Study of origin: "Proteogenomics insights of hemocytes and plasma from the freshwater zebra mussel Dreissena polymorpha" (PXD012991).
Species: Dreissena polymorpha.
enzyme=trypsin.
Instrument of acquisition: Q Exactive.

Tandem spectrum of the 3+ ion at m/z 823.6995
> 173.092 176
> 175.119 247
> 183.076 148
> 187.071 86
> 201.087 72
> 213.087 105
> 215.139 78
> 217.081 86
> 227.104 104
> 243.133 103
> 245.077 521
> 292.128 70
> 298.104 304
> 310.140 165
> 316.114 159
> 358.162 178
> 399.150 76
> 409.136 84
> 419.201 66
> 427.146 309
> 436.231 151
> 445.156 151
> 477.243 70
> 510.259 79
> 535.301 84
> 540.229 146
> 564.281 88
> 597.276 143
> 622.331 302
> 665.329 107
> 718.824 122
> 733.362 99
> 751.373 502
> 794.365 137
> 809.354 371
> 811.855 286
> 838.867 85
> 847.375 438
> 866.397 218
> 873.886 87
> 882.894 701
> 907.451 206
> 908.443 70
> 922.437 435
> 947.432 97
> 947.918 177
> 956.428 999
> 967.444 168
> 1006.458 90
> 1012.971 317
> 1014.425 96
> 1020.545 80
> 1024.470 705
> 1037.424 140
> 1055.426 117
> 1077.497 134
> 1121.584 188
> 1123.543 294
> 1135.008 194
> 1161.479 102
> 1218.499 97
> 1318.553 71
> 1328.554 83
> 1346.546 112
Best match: EADELFAAGEYQVGTDESVFNR plus a sodium ion in place of a proton (+21.982 Da), site not determined
How sure: 90%
Other candidates: none
Protein: Annexin (DPMN_098065, A0A9D4R6A9)
Residues: 184-205
Explained peaks: a2 (173.09), y1 (175.12), b2-H2O (183.08), int. AD (187.07), b2 (201.09), int. EL-CO (215.14), int. TD (217.08), int. EL (243.13), int. DE (245.08), int. YQ (292.13), b3-H2O (298.10), b3 (316.11), int. DEL (358.16), y3-NH3 (419.20), b4-H2O (427.15), y3 (436.23), b4 (445.16), y4 (535.30), b5-H2O (540.23), y5 (622.33), y6-H2O (733.36), y6 (751.37), y14 2+ (811.86), y15-NH3 2+ (838.87), b8 (847.38), y7 (866.40), y16-H2O 2+ (873.89), y16 2+ (882.89), y17-H2O 2+ (947.43), y17-NH3 2+ (947.92), y17 2+ (956.43), y8 (967.44), y9-H2O (1006.46), y18 2+ (1012.97), y9 (1024.47), b10-H2O (1037.42), b10 (1055.43), y19 2+ (1077.50), y10 (1123.54), y20 2+ (1135.01), b11 (1218.50), a12 (1318.55), b12-H2O (1328.55), b12 (1346.55)